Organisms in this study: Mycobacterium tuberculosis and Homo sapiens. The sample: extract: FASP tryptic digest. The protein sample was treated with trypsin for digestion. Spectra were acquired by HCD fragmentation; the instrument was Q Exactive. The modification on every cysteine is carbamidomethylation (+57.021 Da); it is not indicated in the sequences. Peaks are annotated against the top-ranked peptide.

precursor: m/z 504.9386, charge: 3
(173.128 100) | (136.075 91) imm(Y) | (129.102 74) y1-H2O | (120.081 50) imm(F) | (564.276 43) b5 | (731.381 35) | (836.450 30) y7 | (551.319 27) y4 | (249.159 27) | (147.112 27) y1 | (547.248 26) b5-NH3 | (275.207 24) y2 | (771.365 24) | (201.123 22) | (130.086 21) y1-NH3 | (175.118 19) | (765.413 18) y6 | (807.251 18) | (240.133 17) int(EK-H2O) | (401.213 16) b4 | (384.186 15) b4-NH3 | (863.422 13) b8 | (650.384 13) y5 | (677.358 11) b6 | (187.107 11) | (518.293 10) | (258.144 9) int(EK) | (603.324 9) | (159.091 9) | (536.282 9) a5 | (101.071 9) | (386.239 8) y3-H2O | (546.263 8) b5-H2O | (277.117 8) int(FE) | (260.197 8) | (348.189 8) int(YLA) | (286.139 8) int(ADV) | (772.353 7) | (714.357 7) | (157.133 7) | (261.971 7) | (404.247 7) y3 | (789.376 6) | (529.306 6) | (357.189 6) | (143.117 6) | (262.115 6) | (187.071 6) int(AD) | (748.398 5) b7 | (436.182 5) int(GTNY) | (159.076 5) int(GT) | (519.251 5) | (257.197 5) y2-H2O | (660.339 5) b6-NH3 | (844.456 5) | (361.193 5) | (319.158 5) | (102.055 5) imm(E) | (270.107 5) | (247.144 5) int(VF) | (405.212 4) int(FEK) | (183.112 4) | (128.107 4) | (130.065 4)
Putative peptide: KGTNYLADVFEKK (confidence 99%)
Modified residues: none; Molecular formula: C69H109N17O21; Precursor error: -2.9 ppm; Matched intensity: 61%; Cleavages seen: 9 of 12; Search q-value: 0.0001; Protein: Protein S100-A7 (S100A7, P31151); Protein positions: 50-62; Protein's organism: Homo sapiens; Stretches of unproven order: K1-N4